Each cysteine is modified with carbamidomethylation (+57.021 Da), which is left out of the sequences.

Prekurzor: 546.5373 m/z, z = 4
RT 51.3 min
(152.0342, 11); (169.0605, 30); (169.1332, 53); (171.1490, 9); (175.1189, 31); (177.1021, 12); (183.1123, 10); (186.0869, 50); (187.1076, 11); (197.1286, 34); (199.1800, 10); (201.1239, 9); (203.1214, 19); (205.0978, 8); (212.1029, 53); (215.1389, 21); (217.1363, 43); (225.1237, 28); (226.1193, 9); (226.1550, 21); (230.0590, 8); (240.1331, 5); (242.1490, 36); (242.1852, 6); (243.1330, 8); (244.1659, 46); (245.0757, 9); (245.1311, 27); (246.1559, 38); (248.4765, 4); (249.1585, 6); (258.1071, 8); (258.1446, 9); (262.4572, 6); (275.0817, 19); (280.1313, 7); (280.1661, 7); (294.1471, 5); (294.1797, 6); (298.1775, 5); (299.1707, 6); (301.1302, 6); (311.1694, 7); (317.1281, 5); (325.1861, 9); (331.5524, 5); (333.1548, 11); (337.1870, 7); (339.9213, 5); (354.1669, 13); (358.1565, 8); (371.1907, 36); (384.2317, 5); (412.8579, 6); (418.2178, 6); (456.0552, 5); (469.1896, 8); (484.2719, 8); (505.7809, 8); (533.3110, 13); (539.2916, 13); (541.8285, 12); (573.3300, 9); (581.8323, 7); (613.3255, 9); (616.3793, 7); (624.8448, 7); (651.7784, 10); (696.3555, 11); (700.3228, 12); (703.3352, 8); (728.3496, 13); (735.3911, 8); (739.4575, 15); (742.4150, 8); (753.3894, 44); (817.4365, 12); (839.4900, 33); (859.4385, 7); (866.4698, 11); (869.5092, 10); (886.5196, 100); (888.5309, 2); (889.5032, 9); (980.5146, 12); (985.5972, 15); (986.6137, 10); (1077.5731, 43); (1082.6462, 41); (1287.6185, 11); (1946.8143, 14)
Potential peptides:
1. IQELEDVCNPVFNRPKPK (prob. 0.99)
Modifications: only the fixed ones
Elemental formula: C96H155N27O29S
Monoisotopic mass: 2182.1205 Da
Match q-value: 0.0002
Measured neutral mass: 2182.120 Da
Explained peaks: {"y_7": 886.5196, "y_2": 244.1659, "y_9": 1082.6462, "b_2": 242.1490, "b_3": 371.1907, "b_2-NH3": 225.1237, "y_2-H2O": 226.1550, "y_6": 739.4575, "y_8": 985.5972, "y_9-NH3^2": 533.3110, "b_3-NH3": 354.1669, "b_6": 728.3496, "y_9^2": 541.8285, "y_7-NH3": 869.5092, "b_5": 613.3255, "b_4": 484.2719, "internal-NPV": 311.1694, "internal-FNR": 418.2178}

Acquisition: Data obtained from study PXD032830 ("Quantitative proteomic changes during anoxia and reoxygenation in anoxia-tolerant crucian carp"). The study asks how the proteome of the anoxia-tolerant crucian carp responds to anoxia and reoxygenation. Brain, heart and liver from fish kept in normoxia, five days of anoxia, or five days of anoxia plus one day of reoxygenation (six fish per group) were analysed by label-free proteomics. Tissue lysis, acetone precipitation, reduction and alkylation, trypsin digestion, ZipTip C18 cleanup; nano-LC on a 50 cm PepMap C18 column with a Q Exactive, data-dependent top-10 HCD, label-free quantification. Conditions of this sample: organism: Carassius carassius. The protease here was trypsin. Acquired on Q Exactive.